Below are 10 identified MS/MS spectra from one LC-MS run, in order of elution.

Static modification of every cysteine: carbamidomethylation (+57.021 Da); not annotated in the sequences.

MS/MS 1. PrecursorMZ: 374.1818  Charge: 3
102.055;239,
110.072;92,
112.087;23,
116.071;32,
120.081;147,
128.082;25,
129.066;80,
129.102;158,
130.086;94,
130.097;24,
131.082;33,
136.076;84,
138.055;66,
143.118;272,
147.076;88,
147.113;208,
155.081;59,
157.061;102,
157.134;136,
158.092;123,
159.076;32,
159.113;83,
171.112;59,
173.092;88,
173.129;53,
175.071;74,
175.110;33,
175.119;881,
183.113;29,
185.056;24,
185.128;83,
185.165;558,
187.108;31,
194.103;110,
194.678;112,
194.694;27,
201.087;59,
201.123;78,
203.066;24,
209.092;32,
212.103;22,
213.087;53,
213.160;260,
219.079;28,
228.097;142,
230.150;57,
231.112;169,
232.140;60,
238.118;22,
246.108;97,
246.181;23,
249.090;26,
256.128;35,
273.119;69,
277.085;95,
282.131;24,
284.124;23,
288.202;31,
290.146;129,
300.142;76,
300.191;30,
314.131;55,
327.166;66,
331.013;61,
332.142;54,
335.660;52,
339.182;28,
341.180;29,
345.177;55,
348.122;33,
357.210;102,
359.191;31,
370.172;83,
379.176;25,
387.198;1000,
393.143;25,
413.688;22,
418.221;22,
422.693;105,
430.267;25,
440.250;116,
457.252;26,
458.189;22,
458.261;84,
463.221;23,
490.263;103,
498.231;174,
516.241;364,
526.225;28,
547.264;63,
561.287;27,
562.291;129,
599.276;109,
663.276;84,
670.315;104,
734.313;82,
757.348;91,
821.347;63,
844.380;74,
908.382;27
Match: IVSSAM[Oxidation]EPDR
Match probability: 0.99
Theoretical neutral mass: 1119.5230 Da | From protein: Complement factor H (CFH, P08603) | Protein positions: 157-166
What each peak is:
m/z 102.055: imm(E)
m/z 112.087: imm(R-NH3)
m/z 131.082: internal SA-CO
m/z 147.076: internal SS-CO
m/z 157.061: internal SS-H2O
m/z 158.092: y1-NH3
m/z 159.076: internal SA
m/z 159.113: internal VS-CO
m/z 175.071: internal SS
m/z 175.119: y1
m/z 185.165: a2
m/z 187.108: internal VS
m/z 194.103: y3^2
m/z 213.087: internal PD
m/z 213.160: b2
m/z 219.079: internal AM[Oxidation]
m/z 228.097: internal SSA-H2O
m/z 246.108: internal SSA
m/z 249.090: internal M[Oxidation]E-CO
m/z 273.119: y2-NH3
m/z 277.085: internal M[Oxidation]E
m/z 290.146: y2
m/z 300.142: y5-CH4SO^2
m/z 300.191: b3
m/z 332.142: y5^2
m/z 345.177: internal VSSA
m/z 348.122: internal AM[Oxidation]E
m/z 370.172: y3-NH3
m/z 387.198: y3
m/z 393.143: internal SSAM[Oxidation]
m/z 430.267: a5
m/z 440.250: b5-H2O
m/z 458.261: b5
m/z 498.231: y4-H2O
m/z 516.241: y4
m/z 599.276: y5-CH4SO
m/z 663.276: y5
m/z 670.315: y6-CH4SO
m/z 734.313: y6
m/z 757.348: y7-CH4SO
m/z 821.347: y7
m/z 844.380: y8-CH4SO
m/z 908.382: y8

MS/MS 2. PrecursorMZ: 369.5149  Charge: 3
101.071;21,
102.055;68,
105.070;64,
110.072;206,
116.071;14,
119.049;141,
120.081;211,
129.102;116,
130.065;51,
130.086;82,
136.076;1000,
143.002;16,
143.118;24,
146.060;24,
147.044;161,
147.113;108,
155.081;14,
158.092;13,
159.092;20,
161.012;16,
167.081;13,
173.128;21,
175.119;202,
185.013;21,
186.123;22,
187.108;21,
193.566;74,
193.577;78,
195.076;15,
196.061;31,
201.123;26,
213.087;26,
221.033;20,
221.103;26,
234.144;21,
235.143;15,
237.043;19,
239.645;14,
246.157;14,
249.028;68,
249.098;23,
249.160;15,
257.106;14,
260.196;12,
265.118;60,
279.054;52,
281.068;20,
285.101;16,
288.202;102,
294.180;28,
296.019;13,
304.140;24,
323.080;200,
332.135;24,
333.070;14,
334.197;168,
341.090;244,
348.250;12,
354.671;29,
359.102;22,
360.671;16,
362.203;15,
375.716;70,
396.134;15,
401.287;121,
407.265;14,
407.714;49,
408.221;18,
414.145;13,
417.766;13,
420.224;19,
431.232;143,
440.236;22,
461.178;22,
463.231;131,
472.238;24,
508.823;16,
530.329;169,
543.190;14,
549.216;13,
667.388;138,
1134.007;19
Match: YEM[Oxidation]HELLR
Match probability: 0.99
Theoretical neutral mass: 1105.5226 Da | From protein: Protein Z-dependent protease inhibitor (SERPINA10, Q9UK55) | Protein positions: 346-353
What each peak is:
m/z 102.055: imm(E)
m/z 110.072: imm(H)
m/z 136.076: imm(Y)
m/z 158.092: y1-NH3
m/z 175.119: y1
m/z 257.106: internal M[Oxidation]H-CO
m/z 265.118: a2
m/z 285.101: internal M[Oxidation]H
m/z 288.202: y2
m/z 334.197: y5^2
m/z 375.716: y6-CH4SO^2
m/z 396.134: internal EM[Oxidation]H-H2O
m/z 401.287: y3
m/z 407.714: y6^2
m/z 414.145: internal EM[Oxidation]H
m/z 440.236: y7-CH4SO^2
m/z 463.231: y7-H2O^2
m/z 472.238: y7^2
m/z 530.329: y4
m/z 543.190: internal EM[Oxidation]HE
m/z 667.388: y5

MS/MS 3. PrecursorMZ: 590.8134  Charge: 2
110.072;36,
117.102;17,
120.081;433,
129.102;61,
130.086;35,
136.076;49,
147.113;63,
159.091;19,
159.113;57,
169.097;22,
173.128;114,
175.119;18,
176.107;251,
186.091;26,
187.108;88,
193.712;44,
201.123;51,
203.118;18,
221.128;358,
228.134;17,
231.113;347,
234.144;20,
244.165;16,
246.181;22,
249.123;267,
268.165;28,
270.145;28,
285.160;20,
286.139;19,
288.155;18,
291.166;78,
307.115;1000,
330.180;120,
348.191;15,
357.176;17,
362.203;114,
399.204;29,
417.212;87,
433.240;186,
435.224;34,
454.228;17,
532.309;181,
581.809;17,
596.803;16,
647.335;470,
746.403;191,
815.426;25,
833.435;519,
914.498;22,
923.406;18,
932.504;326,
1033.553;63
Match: FTVSVN[Deamidated]VAAGSK
Match probability: 0.99
Theoretical neutral mass: 1179.6136 Da | From protein: Inter-alpha-trypsin inhibitor heavy chain H3 (ITIH3, Q06033) | Protein positions: 138-149
What each peak is:
m/z 120.081: imm(F)
m/z 129.102: y1-H2O
m/z 130.086: y1-NH3
m/z 147.113: y1
m/z 159.113: internal VS-CO
m/z 169.097: internal VS-H2O
m/z 173.128: internal TV-CO
m/z 187.108: internal VS
m/z 201.123: internal TV
m/z 221.128: a2
m/z 231.113: b2-H2O
m/z 234.144: y2
m/z 249.123: b2
m/z 270.145: internal TVS-H2O
m/z 286.139: internal N[Deamidated]VA
m/z 288.155: internal TVS
m/z 291.166: y3
m/z 330.180: b3-H2O
m/z 348.191: b3
m/z 357.176: internal N[Deamidated]VAA
m/z 362.203: y4
m/z 417.212: b4-H2O
m/z 433.240: y5
m/z 435.224: b4
m/z 532.309: y6
m/z 581.809: parent-H2O^2
m/z 647.335: y7
m/z 746.403: y8
m/z 815.426: y9-H2O
m/z 833.435: y9
m/z 914.498: y10-H2O
m/z 932.504: y10
m/z 1033.553: y11

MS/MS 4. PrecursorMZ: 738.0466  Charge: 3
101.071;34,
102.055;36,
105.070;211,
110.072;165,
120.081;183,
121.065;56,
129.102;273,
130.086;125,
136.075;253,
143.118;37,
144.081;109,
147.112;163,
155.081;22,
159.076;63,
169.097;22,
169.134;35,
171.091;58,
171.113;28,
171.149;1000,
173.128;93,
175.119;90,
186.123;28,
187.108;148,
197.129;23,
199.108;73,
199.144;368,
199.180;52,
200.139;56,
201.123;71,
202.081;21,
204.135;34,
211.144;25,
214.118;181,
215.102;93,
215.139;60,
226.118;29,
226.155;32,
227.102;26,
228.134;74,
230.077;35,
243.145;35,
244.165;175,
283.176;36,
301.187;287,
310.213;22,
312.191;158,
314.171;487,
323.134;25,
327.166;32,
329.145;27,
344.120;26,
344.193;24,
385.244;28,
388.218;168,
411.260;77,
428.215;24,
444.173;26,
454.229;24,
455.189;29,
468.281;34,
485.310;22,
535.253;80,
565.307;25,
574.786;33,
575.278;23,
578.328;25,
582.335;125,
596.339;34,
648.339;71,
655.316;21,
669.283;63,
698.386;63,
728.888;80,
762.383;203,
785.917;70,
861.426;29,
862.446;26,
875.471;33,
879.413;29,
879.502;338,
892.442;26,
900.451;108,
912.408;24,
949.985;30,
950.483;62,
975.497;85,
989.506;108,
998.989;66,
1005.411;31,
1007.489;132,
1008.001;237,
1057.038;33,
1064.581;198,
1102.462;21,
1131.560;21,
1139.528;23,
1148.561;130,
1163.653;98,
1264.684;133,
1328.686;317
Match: VVDVNDNKPEININLM[Oxidation]SPGK
Match probability: 0.99
Theoretical neutral mass: 2211.1205 Da | From protein: Protocadherin-18 (PCDH18, Q9HCL0) | Protein positions: 344-363
What each peak is:
m/z 102.055: imm(E)
m/z 129.102: y1-H2O
m/z 130.086: y1-NH3
m/z 147.112: y1
m/z 155.081: internal PG
m/z 171.149: a2
m/z 186.123: y2-H2O
m/z 187.108: y2-NH3
m/z 199.108: internal PE-CO
m/z 199.144: b2
m/z 200.139: internal IN-CO
m/z 202.081: internal ND-CO
m/z 204.135: y2
m/z 214.118: internal VN
m/z 215.102: internal VD
m/z 226.155: internal KP
m/z 227.102: internal PE
m/z 228.134: internal IN
m/z 230.077: internal ND
m/z 243.145: internal NK
m/z 283.176: y3-H2O
m/z 301.187: y3
m/z 314.171: b3
m/z 329.145: internal DVN
m/z 344.120: internal NDN
m/z 388.218: y4
m/z 428.215: internal VDVN
m/z 444.173: internal DVND
m/z 454.229: internal PEIN
m/z 468.281: internal KPEI
m/z 535.253: y5
m/z 648.339: y6
m/z 698.386: y7-CH4SO
m/z 728.888: y13^2
m/z 762.383: y7
m/z 785.917: y14^2
m/z 875.471: y8
m/z 900.451: y16^2
m/z 949.985: y17^2
m/z 950.483: y17^2 isotope
m/z 975.497: y18-CH4SO^2
m/z 989.506: y9
m/z 998.989: y18-NH3^2
m/z 1007.489: y18^2
m/z 1057.038: y19^2
m/z 1264.684: y12-CH4SO
m/z 1328.686: y12

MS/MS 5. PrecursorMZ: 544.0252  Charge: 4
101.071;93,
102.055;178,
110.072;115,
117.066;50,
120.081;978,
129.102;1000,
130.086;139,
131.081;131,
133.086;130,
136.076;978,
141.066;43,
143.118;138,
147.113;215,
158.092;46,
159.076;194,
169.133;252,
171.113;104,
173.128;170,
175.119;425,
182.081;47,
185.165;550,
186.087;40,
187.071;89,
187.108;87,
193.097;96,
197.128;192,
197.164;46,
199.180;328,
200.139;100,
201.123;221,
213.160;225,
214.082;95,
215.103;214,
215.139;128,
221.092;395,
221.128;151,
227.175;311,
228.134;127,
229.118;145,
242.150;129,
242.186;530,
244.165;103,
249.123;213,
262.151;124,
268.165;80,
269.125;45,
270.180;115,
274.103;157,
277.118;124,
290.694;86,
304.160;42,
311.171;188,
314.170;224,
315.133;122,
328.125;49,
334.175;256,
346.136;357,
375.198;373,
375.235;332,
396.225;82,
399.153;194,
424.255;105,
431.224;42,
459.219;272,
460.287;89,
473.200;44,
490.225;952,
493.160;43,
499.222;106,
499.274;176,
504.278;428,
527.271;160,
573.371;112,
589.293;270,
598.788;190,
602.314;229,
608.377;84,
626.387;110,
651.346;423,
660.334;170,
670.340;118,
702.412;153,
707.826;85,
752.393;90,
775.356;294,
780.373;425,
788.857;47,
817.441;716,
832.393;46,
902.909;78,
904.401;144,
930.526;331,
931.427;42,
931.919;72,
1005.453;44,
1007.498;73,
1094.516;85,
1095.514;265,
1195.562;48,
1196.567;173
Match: ILLQGTPVAQM[Oxidation]TEDAVDAER
Match probability: 0.99
Theoretical neutral mass: 2172.0732 Da | From protein: Complement C3 (C3, P01024) | Protein positions: 980-999
What each peak is:
m/z 101.071: imm(Q)
m/z 102.055: imm(E)
m/z 158.092: y1-NH3
m/z 175.119: y1
m/z 199.180: a2
m/z 227.175: b2
m/z 304.160: y2
m/z 375.198: y3
m/z 473.200: y4-NH3
m/z 490.225: y4
m/z 589.293: y5
m/z 608.377: b6-H2O
m/z 626.387: b6
m/z 660.334: y6
m/z 775.356: y7
m/z 904.401: y8
m/z 1005.453: y9

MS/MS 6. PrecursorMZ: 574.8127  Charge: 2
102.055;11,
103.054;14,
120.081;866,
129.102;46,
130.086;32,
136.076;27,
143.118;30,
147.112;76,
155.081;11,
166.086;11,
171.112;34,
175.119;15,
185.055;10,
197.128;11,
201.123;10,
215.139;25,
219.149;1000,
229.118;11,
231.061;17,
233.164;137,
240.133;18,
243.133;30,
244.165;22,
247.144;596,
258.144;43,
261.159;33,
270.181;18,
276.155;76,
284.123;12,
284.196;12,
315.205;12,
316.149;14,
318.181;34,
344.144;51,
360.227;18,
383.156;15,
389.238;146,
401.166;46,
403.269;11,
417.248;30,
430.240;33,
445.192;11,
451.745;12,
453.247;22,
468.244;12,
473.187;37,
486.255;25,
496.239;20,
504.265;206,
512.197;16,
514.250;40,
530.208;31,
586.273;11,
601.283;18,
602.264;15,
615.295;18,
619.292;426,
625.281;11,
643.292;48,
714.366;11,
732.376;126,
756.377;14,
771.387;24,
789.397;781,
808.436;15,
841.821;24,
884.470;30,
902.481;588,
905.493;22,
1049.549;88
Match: VFIGIN[Deamidated]DLEK
Match probability: 0.99
Theoretical neutral mass: 1147.6125 Da | From protein: Collectin-11 (COLEC11, Q9BWP8) | Protein positions: 201-210
What each peak is:
m/z 102.055: imm(E)
m/z 120.081: imm(F)
m/z 129.102: y1-H2O
m/z 130.086: y1-NH3
m/z 143.118: internal IG-CO
m/z 147.112: y1
m/z 171.112: internal IG
m/z 201.123: internal IN[Deamidated]-CO
m/z 215.139: internal LE-CO
m/z 219.149: a2
m/z 229.118: internal IN[Deamidated]
m/z 231.061: internal N[Deamidated]D
m/z 233.164: internal FI-CO
m/z 243.133: internal LE
m/z 247.144: b2
m/z 258.144: y2-H2O
m/z 261.159: internal FI
m/z 276.155: y2
m/z 284.196: internal IGI
m/z 318.181: internal FIG
m/z 344.144: internal IN[Deamidated]D
m/z 360.227: b3
m/z 389.238: y3
m/z 401.166: internal GIN[Deamidated]D
m/z 417.248: b4
m/z 451.745: y8^2
m/z 473.187: internal N[Deamidated]DLE
m/z 486.255: y4-H2O
m/z 504.265: y4
m/z 601.283: y5-H2O
m/z 602.264: y5-NH3
m/z 619.292: y5
m/z 714.366: y6-H2O
m/z 732.376: y6
m/z 771.387: y7-H2O
m/z 789.397: y7
m/z 884.470: y8-H2O
m/z 902.481: y8
m/z 1049.549: y9

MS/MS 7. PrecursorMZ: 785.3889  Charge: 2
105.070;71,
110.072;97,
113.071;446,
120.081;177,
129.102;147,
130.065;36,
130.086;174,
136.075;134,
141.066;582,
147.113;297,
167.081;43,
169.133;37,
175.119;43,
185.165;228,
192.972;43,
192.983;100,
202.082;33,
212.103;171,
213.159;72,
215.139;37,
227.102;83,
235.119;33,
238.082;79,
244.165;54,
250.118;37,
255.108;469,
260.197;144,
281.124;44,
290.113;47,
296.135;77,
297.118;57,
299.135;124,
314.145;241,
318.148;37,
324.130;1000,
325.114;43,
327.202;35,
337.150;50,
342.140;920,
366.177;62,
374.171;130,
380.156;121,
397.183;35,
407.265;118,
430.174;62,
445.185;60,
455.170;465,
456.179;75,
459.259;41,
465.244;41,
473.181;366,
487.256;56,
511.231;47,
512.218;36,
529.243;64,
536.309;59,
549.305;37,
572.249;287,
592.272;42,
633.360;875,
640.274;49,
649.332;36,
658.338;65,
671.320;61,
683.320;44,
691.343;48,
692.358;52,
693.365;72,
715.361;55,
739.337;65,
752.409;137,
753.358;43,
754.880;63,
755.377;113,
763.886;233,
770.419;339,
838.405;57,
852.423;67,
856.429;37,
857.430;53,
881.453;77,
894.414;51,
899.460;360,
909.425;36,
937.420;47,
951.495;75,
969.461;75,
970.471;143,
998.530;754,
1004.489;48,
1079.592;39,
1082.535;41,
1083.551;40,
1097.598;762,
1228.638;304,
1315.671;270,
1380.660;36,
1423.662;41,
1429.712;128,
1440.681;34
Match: [Carbamyl]-PNSMVVEHPEFLK
Match probability: 0.99
Theoretical neutral mass: 1568.7657 Da | From protein: Gelsolin (GSN, P06396) | Protein positions: 49-61
What each peak is:
m/z 110.072: imm(H)
m/z 113.071: a1
m/z 120.081: imm(F)
m/z 129.102: y1-H2O
m/z 130.086: y1-NH3
m/z 141.066: b1
m/z 147.113: y1
m/z 202.082: internal NS
m/z 227.102: internal PE
m/z 235.119: internal HP
m/z 238.082: b2-NH3
m/z 255.108: b2
m/z 260.197: y2
m/z 314.145: a3
m/z 318.148: internal SMV
m/z 324.130: b3-H2O
m/z 325.114: b3-NH3
m/z 342.140: b3
m/z 366.177: internal VEH
m/z 374.171: internal PEF
m/z 407.265: y3
m/z 445.185: a4
m/z 455.170: b4-H2O
m/z 465.244: internal VVEH
m/z 473.181: b4
m/z 487.256: internal PEFL
m/z 511.231: internal HPEF
m/z 536.309: y4
m/z 549.305: y9^2
m/z 572.249: b5
m/z 633.360: y5
m/z 649.332: y11-H2O^2
m/z 658.338: y11^2
m/z 671.320: b6
m/z 715.361: y12^2
m/z 752.409: y6-H2O
m/z 770.419: y6
m/z 881.453: y7-H2O
m/z 899.460: y7
m/z 909.425: a8
m/z 937.420: b8
m/z 998.530: y8
m/z 1079.592: y9-H2O
m/z 1097.598: y9
m/z 1228.638: y10
m/z 1315.671: y11
m/z 1423.662: b12
m/z 1429.712: y12

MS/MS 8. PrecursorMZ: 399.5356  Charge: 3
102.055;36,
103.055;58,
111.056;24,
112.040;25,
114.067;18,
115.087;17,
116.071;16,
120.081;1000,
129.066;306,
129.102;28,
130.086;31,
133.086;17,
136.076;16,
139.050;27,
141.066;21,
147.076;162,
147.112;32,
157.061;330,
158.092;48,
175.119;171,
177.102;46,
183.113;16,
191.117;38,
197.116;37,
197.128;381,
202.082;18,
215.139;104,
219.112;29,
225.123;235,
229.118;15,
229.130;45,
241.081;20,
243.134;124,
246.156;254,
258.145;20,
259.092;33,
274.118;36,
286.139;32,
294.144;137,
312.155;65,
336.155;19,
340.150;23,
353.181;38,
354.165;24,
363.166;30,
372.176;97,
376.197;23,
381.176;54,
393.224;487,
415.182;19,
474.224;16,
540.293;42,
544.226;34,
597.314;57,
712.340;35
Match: LEEIDGFFAR
Match probability: 0.99
Theoretical neutral mass: 1195.5873 Da | From protein: Sulfhydryl oxidase 1 (QSOX1, O00391) | Protein positions: 173-182
What each peak is:
m/z 102.055: imm(E)
m/z 120.081: imm(F)
m/z 158.092: y1-NH3
m/z 175.119: y1
m/z 191.117: internal FA-CO
m/z 197.116: y3^2
m/z 215.139: a2
m/z 219.112: internal FA
m/z 225.123: b2-H2O
m/z 229.118: internal ID
m/z 229.130: y2-NH3
m/z 241.081: internal EE-H2O
m/z 243.134: b2
m/z 246.156: y2
m/z 259.092: internal EE
m/z 286.139: internal IDG
m/z 354.165: b3-H2O
m/z 372.176: b3
m/z 376.197: y3-NH3
m/z 393.224: y3
m/z 415.182: internal EIDG
m/z 540.293: y4
m/z 597.314: y5
m/z 712.340: y6

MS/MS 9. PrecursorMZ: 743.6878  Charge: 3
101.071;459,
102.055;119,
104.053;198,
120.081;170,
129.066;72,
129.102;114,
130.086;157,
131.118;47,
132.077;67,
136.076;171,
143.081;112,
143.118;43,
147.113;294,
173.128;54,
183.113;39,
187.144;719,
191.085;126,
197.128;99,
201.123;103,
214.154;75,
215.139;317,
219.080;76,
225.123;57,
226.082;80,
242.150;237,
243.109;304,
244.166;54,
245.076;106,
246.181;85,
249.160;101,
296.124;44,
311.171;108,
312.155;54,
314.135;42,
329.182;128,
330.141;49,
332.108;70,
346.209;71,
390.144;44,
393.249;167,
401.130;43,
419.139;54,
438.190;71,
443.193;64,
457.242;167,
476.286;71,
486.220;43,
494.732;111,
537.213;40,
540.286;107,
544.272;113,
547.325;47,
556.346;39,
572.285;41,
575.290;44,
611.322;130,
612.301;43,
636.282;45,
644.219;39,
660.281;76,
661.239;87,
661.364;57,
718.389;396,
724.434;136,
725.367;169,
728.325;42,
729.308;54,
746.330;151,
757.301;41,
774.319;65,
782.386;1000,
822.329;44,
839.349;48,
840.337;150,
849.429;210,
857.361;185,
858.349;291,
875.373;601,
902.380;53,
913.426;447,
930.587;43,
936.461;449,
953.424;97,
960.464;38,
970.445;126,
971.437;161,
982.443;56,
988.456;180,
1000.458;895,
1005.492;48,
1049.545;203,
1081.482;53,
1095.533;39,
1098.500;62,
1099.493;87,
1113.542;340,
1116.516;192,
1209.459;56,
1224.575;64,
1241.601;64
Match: TLNQSSDELQLSMGNAM[Oxidation]FVK
Match probability: 0.99
Theoretical neutral mass: 2228.0453 Da | From protein: Alpha-1-antichymotrypsin (SERPINA3, P01011) | Protein positions: 125-144
What each peak is:
m/z 101.071: imm(Q)
m/z 102.055: imm(E)
m/z 104.053: imm(M)
m/z 120.081: imm(F)
m/z 129.102: y1-H2O
m/z 130.086: y1-NH3
m/z 147.113: y1
m/z 173.128: internal LS-CO
m/z 183.113: internal LS-H2O
m/z 187.144: a2
m/z 191.085: internal SM-CO
m/z 197.128: y3^2
m/z 201.123: internal LS
m/z 214.154: internal LQ-CO
m/z 215.139: b2
m/z 219.080: internal SM
m/z 242.150: internal LQ
m/z 243.109: internal NQ
m/z 245.076: internal DE
m/z 246.181: y2
m/z 311.171: b3-H2O
m/z 312.155: b3-NH3
m/z 329.182: b3
m/z 330.141: internal NQS
m/z 332.108: internal SDE
m/z 390.144: internal SMGN
m/z 393.249: y3
m/z 419.139: internal SSDE
m/z 457.242: b4
m/z 476.286: y4-CH4SO
m/z 486.220: internal DELQ
m/z 540.286: y4
m/z 544.272: b5
m/z 547.325: y5-CH4SO
m/z 611.322: y5
m/z 612.301: y11-H2O^2
m/z 661.364: y6-CH4SO
m/z 718.389: y7-CH4SO
m/z 725.367: y6
m/z 728.325: b7-H2O
m/z 729.308: b7-NH3
m/z 746.330: b7
m/z 782.386: y7
m/z 849.429: y8-CH4SO
m/z 857.361: b8-H2O
m/z 858.349: b8-NH3
m/z 875.373: b8
m/z 913.426: y8
m/z 936.461: y9-CH4SO
m/z 960.464: a9
m/z 970.445: b9-H2O
m/z 971.437: b9-NH3
m/z 982.443: y9-H2O
m/z 988.456: b9
m/z 1000.458: y9
m/z 1049.545: y10-CH4SO
m/z 1095.533: y10-H2O
m/z 1098.500: b10-H2O
m/z 1099.493: b10-NH3
m/z 1113.542: y10
m/z 1116.516: b10
m/z 1224.575: y11-NH3
m/z 1241.601: y11

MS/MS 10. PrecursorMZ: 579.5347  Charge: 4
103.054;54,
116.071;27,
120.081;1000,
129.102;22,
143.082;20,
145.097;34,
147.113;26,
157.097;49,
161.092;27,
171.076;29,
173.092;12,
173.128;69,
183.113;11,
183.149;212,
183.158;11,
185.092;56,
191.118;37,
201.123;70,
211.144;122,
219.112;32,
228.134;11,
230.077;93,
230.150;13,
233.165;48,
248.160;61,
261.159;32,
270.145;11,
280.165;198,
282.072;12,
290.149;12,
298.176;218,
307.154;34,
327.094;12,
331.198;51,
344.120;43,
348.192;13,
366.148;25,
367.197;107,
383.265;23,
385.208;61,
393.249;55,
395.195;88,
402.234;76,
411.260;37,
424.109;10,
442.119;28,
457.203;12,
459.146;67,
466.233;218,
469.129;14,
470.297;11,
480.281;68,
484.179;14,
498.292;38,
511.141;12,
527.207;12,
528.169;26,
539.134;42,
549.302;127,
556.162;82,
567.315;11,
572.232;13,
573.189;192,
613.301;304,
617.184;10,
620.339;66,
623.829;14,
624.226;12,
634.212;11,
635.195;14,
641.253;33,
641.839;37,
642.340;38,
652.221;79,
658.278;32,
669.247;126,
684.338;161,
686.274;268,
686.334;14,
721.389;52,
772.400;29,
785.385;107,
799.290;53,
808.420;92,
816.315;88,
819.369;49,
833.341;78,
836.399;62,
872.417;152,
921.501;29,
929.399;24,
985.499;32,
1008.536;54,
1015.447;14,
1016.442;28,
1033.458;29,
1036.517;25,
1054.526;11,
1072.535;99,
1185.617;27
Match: NDNDNIFLSPLSISTAFAM[Oxidation]TK
Match probability: 0.99
Theoretical neutral mass: 2314.1151 Da | From protein: Antithrombin-III (SERPINC1, P01008) | Protein positions: 103-123
What each peak is:
m/z 116.071: y2-NH3^2
m/z 120.081: imm(F)
m/z 129.102: y1-H2O
m/z 145.097: internal TA-CO
m/z 147.113: y1
m/z 157.097: internal SP-CO
m/z 173.092: internal TA
m/z 173.128: internal LS-CO
m/z 183.113: internal LS-H2O
m/z 183.149: internal PL-CO
m/z 185.092: internal SP
m/z 191.118: internal AF-CO
m/z 201.123: internal LS
m/z 211.144: internal PL
m/z 219.112: internal AF
m/z 228.134: internal NI
m/z 230.077: b2
m/z 230.150: y2-H2O
m/z 233.165: internal IF-CO
m/z 248.160: y2
m/z 261.159: internal IF
m/z 280.165: internal LSP-H2O
m/z 290.149: internal AFA
m/z 298.176: internal LSP
m/z 307.154: y5^2
m/z 327.094: b3-NH3
m/z 331.198: y3-CH4SO
m/z 344.120: b3
m/z 348.192: internal FLS
m/z 366.148: internal FAM[Oxidation]
m/z 385.208: internal SPLS
m/z 395.195: y3
m/z 402.234: y4-CH4SO
m/z 411.260: internal LSPL
m/z 442.119: b4-NH3
m/z 457.203: internal NDNI
m/z 459.146: b4
m/z 466.233: y4
m/z 498.292: internal PLSIS
m/z 549.302: y5-CH4SO
m/z 556.162: b5-NH3
m/z 573.189: b5
m/z 613.301: y5
m/z 620.339: y6-CH4SO
m/z 641.839: y12^2
m/z 642.340: y12^2 isotope
m/z 658.278: a6
m/z 669.247: b6-NH3
m/z 684.338: y6
m/z 686.274: b6
m/z 721.389: y7-CH4SO
m/z 785.385: y7
m/z 808.420: y8-CH4SO
m/z 816.315: b7-NH3
m/z 833.341: b7
m/z 872.417: y8
m/z 921.501: y9-CH4SO
m/z 929.399: b8-NH3
m/z 985.499: y9
m/z 1008.536: y10-CH4SO
m/z 1015.447: b9-H2O
m/z 1033.458: b9
m/z 1054.526: y10-H2O
m/z 1072.535: y10
m/z 1185.617: y11

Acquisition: Source organism: Homo sapiens. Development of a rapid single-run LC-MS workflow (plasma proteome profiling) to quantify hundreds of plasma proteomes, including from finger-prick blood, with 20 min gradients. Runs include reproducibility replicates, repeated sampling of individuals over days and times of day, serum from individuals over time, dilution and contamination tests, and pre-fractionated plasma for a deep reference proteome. Conditions of this sample: extract: depleted plasma, basic reversed-phase peptide fraction; fraction: 8. The digesting enzyme was trypsin. The method of fragmentation was HCD.